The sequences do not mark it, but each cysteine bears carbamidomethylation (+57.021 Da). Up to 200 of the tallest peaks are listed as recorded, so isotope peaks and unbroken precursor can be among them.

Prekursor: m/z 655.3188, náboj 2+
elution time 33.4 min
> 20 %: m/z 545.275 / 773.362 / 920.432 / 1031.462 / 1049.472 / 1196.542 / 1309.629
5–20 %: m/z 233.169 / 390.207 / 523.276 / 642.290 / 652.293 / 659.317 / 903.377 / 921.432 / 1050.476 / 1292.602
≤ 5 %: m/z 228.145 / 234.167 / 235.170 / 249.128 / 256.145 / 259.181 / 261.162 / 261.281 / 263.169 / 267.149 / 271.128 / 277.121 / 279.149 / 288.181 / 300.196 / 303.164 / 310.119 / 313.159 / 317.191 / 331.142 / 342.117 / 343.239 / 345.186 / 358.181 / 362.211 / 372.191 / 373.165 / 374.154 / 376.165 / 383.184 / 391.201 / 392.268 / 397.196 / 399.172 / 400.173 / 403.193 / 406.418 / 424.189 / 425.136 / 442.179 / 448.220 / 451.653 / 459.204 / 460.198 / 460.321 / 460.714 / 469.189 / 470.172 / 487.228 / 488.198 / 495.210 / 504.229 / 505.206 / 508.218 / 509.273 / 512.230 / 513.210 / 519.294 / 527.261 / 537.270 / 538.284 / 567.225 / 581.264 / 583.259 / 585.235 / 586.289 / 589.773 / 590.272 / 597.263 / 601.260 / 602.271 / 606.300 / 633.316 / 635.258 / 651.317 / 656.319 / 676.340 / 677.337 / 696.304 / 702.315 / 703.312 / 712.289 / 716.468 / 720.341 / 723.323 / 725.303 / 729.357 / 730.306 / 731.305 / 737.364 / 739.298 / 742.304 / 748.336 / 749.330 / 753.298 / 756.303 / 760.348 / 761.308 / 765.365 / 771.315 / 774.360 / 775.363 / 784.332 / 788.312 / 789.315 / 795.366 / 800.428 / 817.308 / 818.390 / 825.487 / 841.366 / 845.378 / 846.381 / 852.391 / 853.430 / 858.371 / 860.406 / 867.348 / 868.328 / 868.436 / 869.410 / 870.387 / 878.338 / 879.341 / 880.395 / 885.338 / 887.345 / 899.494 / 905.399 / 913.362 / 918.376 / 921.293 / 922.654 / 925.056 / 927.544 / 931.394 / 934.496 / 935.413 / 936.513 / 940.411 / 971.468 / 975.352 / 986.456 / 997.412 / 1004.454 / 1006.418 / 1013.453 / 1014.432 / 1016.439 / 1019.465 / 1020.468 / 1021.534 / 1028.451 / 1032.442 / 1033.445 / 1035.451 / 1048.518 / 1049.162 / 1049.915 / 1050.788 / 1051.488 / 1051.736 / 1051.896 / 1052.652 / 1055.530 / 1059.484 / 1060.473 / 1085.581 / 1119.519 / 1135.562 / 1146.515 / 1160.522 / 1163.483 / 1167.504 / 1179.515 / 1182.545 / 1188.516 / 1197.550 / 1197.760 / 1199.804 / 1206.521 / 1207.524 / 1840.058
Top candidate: LFEFNNPWDK
Confidence: very strong, 99%
PTMs: none; Formula: C63H84N14O17; Organism: Phytophthora nicotianae
Ion assignments:
  448.220 y3
  545.275 y4
  659.317 y5
  773.362 y6
  920.432 y7
  460.714 y7(2+)
  1049.472 y8
  1196.542 y9
  261.162 b2
  390.207 b3
  537.270 b4
  651.317 b5
  765.365 b6
  527.261 y4-18
  642.290 y5-17
  1032.442 y8-17
  1179.515 y9-17
  589.773 y9-18(2+)
  372.191 b3-18
  748.336 b6-17
  845.378 b7-17
  1031.462 b8-17
  233.169 a2
  362.211 a3
  737.364 a6
  1309.629 precursor
  277.121 FE internal
  376.165 FNN internal
  424.189 FEF internal
  505.206 EFNN internal
  512.230 NNPW internal
  513.210 NPWD internal
  774.360 y6 M+1
  775.363 y6 M+2
  846.381 b7-17 M+1
  921.432 y7 M+1
  1050.476 y8 M+1
  1051.488 y8 M+2
  1197.550 y9 M+1

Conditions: Species: Phytophthora nicotianae. Experimental condition: material: zoospore flagella membrane fraction; time: zoospore stage; medium: V8 liquid medium, then 2% water agar for 7 days, zoospores released in water; extract: membrane-enriched (Mem-PER), SDS-PAGE gel band in-gel tryptic digest. The protease here was trypsin. Instrument: timsTOF Pro.